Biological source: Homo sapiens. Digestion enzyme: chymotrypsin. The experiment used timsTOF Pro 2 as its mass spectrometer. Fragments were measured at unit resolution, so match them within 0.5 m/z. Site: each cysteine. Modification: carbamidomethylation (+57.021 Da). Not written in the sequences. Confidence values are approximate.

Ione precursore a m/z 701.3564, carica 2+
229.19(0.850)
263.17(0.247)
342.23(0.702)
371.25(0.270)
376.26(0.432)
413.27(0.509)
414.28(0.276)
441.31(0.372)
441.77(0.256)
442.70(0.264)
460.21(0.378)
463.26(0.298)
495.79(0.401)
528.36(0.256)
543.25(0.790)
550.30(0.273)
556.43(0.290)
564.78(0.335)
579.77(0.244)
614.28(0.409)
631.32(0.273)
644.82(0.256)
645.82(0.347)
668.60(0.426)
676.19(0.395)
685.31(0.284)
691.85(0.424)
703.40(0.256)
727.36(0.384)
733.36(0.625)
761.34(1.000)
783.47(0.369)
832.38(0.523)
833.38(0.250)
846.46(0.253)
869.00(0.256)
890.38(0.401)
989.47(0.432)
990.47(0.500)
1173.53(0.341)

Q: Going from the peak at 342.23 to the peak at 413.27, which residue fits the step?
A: Gap 71.04: alanine (A), residue mass 71.04.

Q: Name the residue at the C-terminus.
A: L/I, that is, leucine or isoleucine.

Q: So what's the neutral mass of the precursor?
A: By the relation M = (m/z − 1.00728) × 2, M is 1400.698 Da.

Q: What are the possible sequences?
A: EVLAPGCLDAFPL
P(correct): 98%

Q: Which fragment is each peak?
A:
376.26: y3
989.47: y9
1173.53: y11
342.23: b3
413.27: b4
727.36: b7
550.30: b6-NH3
229.19: y2 or b2
691.85: prec-H2O²⁺